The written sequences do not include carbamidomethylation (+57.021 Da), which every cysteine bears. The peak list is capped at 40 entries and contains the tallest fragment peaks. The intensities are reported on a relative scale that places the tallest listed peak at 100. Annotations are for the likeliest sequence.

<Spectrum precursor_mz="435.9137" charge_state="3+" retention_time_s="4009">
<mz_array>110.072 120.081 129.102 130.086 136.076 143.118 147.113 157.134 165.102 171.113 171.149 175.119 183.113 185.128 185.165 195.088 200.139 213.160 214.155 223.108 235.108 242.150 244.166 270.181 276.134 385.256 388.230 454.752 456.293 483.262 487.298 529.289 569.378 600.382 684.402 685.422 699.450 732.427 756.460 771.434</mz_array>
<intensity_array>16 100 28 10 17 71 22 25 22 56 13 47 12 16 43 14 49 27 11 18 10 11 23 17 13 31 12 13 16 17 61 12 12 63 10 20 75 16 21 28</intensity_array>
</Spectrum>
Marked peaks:
* 110.072 = Imm-H
* 175.119 = y1
* 200.139 = a2
* 385.256 = y3
* 454.752 = y8^2
* 456.293 = y4
* 483.262 = y9^2
* 569.378 = y5
* 684.402 = y6
* 771.434 = y7
Call: NIIGHSDIAPLR (confident, 99%)
Mods: none | Molecular formula: C57H96N18O17 | Calculated monoisotopic mass: 1304.7201 Da | Error: -0.6 ppm | Cleavages seen: 8 of 11 | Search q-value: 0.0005 | Order taken from the database: N1-I3, P10-L11

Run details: Protein cleavage by trypsin. What were the spectra measured on? Q Exactive HF.